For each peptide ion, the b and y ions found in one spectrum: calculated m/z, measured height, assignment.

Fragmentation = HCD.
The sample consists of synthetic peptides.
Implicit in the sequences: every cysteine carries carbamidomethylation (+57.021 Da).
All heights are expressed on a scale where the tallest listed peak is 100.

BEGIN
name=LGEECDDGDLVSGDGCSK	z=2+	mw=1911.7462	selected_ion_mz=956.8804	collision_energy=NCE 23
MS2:
147.11 : 3 y1
171.11 : 1 b2
234.14 : 6 y2
300.16 : 5 b3
394.18 : 1 y3
429.20 : 13 b4
451.20 : 22 y4
566.22 : 11 y5
589.23 : 7 b5
623.25 : 26 y6
704.26 : 12 b6
710.28 : 100 y7
742.79 : 2 y14^2
807.31 : 10 y15^2
809.35 : 24 y8
819.28 : 18 b7
871.83 : 9 y16^2
900.34 : 10 y17^2
922.43 : 19 y9
991.33 : 17 b9
1037.46 : 6 y10
1094.48 : 20 y11
1104.42 : 12 b10
1203.48 : 36 b11
1209.51 : 12 y12
1290.52 : 6 b12
1324.53 : 10 y13
1462.56 : 7 b14
1484.56 : 8 y14
END

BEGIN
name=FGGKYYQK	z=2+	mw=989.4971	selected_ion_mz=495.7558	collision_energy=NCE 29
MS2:
147.11 : 74 y1
205.10 : 26 b2
275.17 : 15 y2
393.71 : 25 y6^2
422.22 : 78 y7^2
438.23 : 23 y3
553.28 : 17 b5
601.30 : 29 y4
716.34 : 20 b6
729.39 : 6 y5
786.41 : 30 y6
843.44 : 100 y7
END

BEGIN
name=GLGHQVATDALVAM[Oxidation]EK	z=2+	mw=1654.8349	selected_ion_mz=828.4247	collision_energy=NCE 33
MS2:
147.11 : 20 y1
171.11 : 5 b2
228.13 : 5 b3
276.16 : 23 y2
365.19 : 83 b4
423.19 : 40 y3
440.22 : 4 b9^2
475.74 : 15 b10^2
493.25 : 100 b5
494.23 : 84 y4
532.28 : 15 b11^2
581.81 : 8 b12^2
582.30 : 3 y11^2
592.32 : 74 b6
593.30 : 39 y5
617.33 : 3 b13^2
646.33 : 5 y12^2
663.36 : 31 b7
706.38 : 14 y6
714.86 : 25 y13^2
743.37 : 16 y14^2
755.37 : 3 b15^2
764.40 : 9 b8
777.42 : 25 y7
799.91 : 2 y15^2
879.43 : 17 b9
892.44 : 13 y8
950.47 : 30 b10
993.49 : 29 y9
1063.55 : 42 b11
1064.53 : 76 y10
1162.62 : 27 b12
1163.60 : 61 y11
1233.66 : 10 b13
1291.66 : 27 y12
END

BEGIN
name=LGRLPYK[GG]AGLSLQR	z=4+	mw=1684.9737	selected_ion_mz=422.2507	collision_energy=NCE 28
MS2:
171.11 : 5 b2
175.12 : 13 y1
208.63 : 5 y3^2
220.65 : 2 b4^2
252.15 : 8 y4^2
269.18 : 11 b5^2
303.18 : 59 y2
308.69 : 3 y5^2
327.21 : 15 b3
350.71 : 4 b6^2
372.72 : 2 y7^2
395.24 : 2 b10^3
416.26 : 47 y3
424.25 : 1 b11^3
440.30 : 20 b4
471.78 : 8 b7^2
493.79 : 15 y8^2
503.29 : 100 y4
505.96 : 5 y12^3
507.30 : 5 b8^2
524.97 : 11 y13^3
535.81 : 11 b9^2
575.32 : 4 y9^2
592.35 : 5 b10^2
616.38 : 9 y5
623.85 : 4 y10^2
635.87 : 4 b11^2
673.40 : 32 y6
700.41 : 12 b6
744.44 : 24 y7
942.55 : 4 b7
1013.59 : 2 b8
END

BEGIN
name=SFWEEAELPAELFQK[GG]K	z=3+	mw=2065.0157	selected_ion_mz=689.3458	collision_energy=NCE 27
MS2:
147.11 : 14 y1
235.11 : 27 b2
332.69 : 4 y4^2
389.25 : 9 y2
421.19 : 13 b3
453.76 : 3 y6^2
517.31 : 14 y3
537.80 : 68 y8^2
550.23 : 7 b4
594.34 : 14 y9^2
658.86 : 4 y10^2
664.38 : 38 y4
679.27 : 4 b5
694.38 : 15 y11^2
758.90 : 24 y12^2
777.46 : 21 y5
823.43 : 28 y13^2
879.35 : 13 b7
906.50 : 17 y6
916.46 : 54 y14^2
977.54 : 10 y7
992.44 : 9 b8
1074.59 : 100 y8
1187.68 : 12 y9
1289.57 : 3 b11
1316.72 : 5 y10
1387.76 : 3 y11
1516.80 : 2 y12
END

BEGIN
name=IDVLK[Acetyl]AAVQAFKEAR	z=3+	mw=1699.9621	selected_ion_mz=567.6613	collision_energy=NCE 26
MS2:
229.12 : 25 b2
246.16 : 6 y2
328.19 : 23 b3
375.20 : 2 y3
425.23 : 4 y7^2
441.27 : 4 b4
474.77 : 5 y8^2
503.29 : 2 y4
510.29 : 15 y9^2
545.80 : 66 y10^2
611.38 : 4 b5
630.86 : 100 y11^2
650.36 : 4 y5
682.41 : 1 b6
687.40 : 90 y12^2
721.40 : 6 y6
736.93 : 67 y13^2
753.45 : 1 b7
794.45 : 72 y14^2
849.46 : 9 y7
948.53 : 5 y8
1019.56 : 7 y9
1090.60 : 8 y10
END

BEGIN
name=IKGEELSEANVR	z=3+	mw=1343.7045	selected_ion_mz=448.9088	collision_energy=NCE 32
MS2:
175.12 : 19 y1
230.14 : 1 y4^2
242.19 : 6 b2
274.19 : 11 y2
279.15 : 2 b5^2
335.69 : 1 b6^2
338.17 : 1 y6^2
379.21 : 2 b7^2
388.23 : 31 y3
428.25 : 4 b4
459.27 : 100 y4
557.29 : 32 b5
588.31 : 63 y5
616.32 : 4 y11^2
670.38 : 11 b6
675.34 : 73 y6
757.41 : 4 b7
788.43 : 3 y7
886.45 : 3 b8
917.47 : 1 y8
END

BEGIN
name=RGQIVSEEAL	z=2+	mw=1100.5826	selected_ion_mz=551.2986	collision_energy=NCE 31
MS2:
132.10 : 37 y1
203.14 : 36 y2
277.67 : 8 b5^2
321.19 : 3 b6^2
332.18 : 3 y3
342.19 : 3 b3
385.71 : 4 b7^2
450.23 : 10 b8^2
455.27 : 17 b4
485.75 : 1 b9^2
548.26 : 2 y5
554.34 : 61 b5
641.37 : 18 b6
770.42 : 50 b7
899.46 : 100 b8
970.50 : 46 b9
END

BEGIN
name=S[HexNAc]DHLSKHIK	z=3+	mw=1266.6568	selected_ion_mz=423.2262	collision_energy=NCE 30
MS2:
147.11 : 51 y1
260.20 : 35 y2
397.26 : 18 y3
431.77 : 100 y7^2
489.28 : 14 y8^2
612.38 : 38 y5
725.47 : 54 y6
END